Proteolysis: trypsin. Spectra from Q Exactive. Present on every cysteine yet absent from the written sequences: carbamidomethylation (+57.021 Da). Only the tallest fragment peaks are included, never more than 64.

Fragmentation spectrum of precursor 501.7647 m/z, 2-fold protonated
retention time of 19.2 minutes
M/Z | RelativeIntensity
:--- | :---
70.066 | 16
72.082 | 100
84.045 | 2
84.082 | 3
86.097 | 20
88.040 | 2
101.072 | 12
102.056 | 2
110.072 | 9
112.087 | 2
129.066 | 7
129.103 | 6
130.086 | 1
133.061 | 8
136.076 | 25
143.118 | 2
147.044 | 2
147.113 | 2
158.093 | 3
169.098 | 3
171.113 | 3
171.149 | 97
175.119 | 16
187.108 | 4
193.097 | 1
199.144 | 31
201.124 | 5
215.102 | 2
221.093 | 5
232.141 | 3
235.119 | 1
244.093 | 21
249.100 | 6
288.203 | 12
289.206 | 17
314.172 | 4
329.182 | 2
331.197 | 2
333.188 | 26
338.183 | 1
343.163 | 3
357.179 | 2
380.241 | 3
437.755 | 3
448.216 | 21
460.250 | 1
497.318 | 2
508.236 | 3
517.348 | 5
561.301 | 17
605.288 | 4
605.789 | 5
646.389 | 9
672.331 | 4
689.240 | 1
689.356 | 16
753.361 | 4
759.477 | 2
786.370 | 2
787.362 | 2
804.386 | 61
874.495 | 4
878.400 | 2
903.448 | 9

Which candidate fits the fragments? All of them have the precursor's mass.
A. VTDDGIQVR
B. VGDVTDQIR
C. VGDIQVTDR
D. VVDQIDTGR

D, which is VVDQIDTGR. Matched fragment ions of the b and y series: 3 for A, 3 for B, 2 for C and 10 for D.

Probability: 0.99
Assigned peaks: imm V 72.082, imm Q-NH3 84.045, imm L/I 86.097, imm D 88.040, imm Q 101.072, imm R-NH3 112.087, y1-NH3 158.093, a2 171.149, y1 175.119, VD-CO internal 187.108, b2 199.144, VD internal 215.102, y2 232.141, b3 314.172, y3 333.188, VDQ internal 343.163, y4 448.216, y5 561.301, y6-NH3 672.331, y6 689.356, y7-H2O 786.370, y7-NH3 787.362, y7 804.386, y8 903.448
Apparently also in the isolation window: GADIETLRK, 2+, precursor 501.78. Ions: b2 129.066, y1 147.113, b3 244.093, b4 357.179, y4 517.348, y5 646.389, y6 759.477, y7 874.495